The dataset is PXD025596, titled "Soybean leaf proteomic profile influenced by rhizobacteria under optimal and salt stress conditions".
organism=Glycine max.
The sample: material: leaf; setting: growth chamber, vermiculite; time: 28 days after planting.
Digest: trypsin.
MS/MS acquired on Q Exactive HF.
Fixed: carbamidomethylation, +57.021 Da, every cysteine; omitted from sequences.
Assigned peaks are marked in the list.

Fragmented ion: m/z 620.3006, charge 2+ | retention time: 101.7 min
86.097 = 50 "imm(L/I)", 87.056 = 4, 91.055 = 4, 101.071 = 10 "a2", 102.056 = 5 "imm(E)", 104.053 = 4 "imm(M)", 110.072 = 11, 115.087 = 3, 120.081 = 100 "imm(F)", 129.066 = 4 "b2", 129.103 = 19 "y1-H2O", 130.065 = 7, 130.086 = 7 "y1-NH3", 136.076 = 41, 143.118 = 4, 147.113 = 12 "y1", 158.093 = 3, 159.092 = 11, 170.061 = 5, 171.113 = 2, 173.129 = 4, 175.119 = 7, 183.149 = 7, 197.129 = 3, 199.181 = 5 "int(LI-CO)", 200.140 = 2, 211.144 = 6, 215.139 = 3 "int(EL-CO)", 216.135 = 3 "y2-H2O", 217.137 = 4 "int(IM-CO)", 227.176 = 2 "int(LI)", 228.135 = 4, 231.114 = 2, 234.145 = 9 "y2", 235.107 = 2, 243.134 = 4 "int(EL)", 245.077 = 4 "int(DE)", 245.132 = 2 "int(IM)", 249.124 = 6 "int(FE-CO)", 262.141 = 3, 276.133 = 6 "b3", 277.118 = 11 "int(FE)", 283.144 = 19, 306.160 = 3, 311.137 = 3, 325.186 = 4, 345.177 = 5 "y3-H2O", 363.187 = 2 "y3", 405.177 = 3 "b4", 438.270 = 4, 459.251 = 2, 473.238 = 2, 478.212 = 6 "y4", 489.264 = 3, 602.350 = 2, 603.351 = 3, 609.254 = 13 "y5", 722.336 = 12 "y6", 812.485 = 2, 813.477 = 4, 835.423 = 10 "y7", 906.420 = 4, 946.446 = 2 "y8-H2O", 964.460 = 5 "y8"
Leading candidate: GAFELIMDESK, 99%
Formula: C54H86N12O19S
Calculated mass: 1238.5853 Da
Cleavages seen: 9 of 10
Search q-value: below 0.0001
Protein's organism: Glycine max
Observed mass: 1238.587 Da
Residues the ladder does not order: G1-A2